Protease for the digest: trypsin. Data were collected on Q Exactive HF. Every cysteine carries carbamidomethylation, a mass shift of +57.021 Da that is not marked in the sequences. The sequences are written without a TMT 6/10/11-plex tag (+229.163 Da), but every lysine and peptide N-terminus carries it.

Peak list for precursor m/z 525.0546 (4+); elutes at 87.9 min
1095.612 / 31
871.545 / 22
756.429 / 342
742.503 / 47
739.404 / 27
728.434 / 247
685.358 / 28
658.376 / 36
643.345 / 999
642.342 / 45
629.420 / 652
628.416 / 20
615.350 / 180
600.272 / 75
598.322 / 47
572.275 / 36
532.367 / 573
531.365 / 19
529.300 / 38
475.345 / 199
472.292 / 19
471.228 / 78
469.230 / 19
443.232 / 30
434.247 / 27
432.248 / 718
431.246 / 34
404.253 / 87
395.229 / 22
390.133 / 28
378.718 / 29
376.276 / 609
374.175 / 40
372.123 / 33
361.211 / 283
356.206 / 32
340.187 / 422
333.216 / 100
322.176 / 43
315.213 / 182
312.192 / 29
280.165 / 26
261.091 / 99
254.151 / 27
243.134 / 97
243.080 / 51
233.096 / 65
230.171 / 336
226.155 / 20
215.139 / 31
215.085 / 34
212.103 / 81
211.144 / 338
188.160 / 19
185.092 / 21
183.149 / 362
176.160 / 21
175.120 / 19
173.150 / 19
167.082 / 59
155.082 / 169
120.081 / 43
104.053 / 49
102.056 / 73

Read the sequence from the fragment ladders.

Given a precursor m/z of 525.0546 and a charge of 4+, the neutral mass equals 2096.189 Da.

y series, read from the C-terminus, beginning at water plus a proton (19.018):
y1 376.276: +357.258 = K(+229.16)
y2 475.345: +99.069 = V
y3 532.367: +57.022 = G
y4 629.420: +97.053 = P
y5 742.503: +113.083 = L/I
y6 871.545: +129.042 = E
Beyond the last y ion, up to the whole peptide (MH+): 1225.65 = an unresolved gap

b ions read from the N-terminal end; the starting point is a proton (1.007):
b1 361.211: +360.204 = M with the terminal +229.16
b2 432.248: +71.037 = A
b3 529.300: +97.052 = P
b4 643.345: +114.045 = N
b5 756.429: +113.084 = L/I
b? 1095.612: +339.183 = an unresolved gap

From b 1095.612, y 871.545 and the neutral mass: 131.05 = M

Partial sequence: MAPNL[gap 339.183]MELPGVK. L = Leu or Ile.

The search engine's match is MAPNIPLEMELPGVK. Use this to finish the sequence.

339.183 = PLE (calculated 339.179)
Peptide mass: 2096.178 Da (calculated).

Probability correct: 0.99
Annotation:
E immonium 102.056
M immonium 104.053
int. PG 155.082
int. IP-CO 183.149
int. IP 211.144
int. PN 212.103
int. LE-CO 215.139
cleaved tag 230.171
int. EM-CO 233.096
int. EM-H2O 243.080
int. LE 243.134
int. PGV 254.151
int. EM 261.091
y4++ 315.213
int. PLE-H2O 322.176
a1+ 333.216
int. PLE 340.187
b1+ 361.211
int. EME-H2O 372.123
int. LEM 374.175
y1+ 376.276
int. EME 390.133
a2+ 404.253
b2+ 432.248
int. PLEM 471.228
y2+ 475.345
b3+ 529.300
y3+ 532.367
int. PLEME 600.272
a4+ 615.350
y4+ 629.420
b4+ 643.345
a5+ 728.434
b5-NH3+ 739.404
y5+ 742.503
b5+ 756.429
y6+ 871.545
b8+ 1095.612